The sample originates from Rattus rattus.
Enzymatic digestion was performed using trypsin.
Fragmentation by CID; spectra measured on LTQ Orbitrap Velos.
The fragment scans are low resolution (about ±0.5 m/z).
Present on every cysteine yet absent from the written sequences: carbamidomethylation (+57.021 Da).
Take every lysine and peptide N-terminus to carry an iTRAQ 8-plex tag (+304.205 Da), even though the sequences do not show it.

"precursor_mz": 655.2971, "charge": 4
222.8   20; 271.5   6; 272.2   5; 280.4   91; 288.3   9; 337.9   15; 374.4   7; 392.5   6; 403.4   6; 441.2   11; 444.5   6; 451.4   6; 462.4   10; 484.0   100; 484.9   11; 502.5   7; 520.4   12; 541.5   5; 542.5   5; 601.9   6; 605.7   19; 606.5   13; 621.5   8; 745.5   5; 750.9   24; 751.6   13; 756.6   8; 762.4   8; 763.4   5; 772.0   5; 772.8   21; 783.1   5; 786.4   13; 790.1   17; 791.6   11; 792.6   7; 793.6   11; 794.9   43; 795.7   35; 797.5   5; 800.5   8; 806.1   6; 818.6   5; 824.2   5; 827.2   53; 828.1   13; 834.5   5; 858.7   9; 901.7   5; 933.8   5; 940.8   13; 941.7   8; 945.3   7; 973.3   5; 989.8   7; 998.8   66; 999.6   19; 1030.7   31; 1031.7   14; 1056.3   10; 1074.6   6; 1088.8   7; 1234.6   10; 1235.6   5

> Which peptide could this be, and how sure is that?
#1 SQESGYYDRM[Oxidation]DYEDDRLR: 0.99

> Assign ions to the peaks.
222.8 (y3²⁺), 280.4 (y4²⁺), 288.3 (y2), 337.9 (y5²⁺), 444.5 (y3), 462.4 (y10³⁺), 484.0 (y7²⁺), 520.4 (b2), 605.7 (y9-H2O²⁺), 621.5 (a3), 786.4 (y6-NH3), 793.6 (b5), 827.2 (b11²⁺), 1030.7 (b14²⁺), 1234.6 (b8), 1235.6 (b8 isotope)

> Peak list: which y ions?
y2, y3, y4, y5, y7 and y10.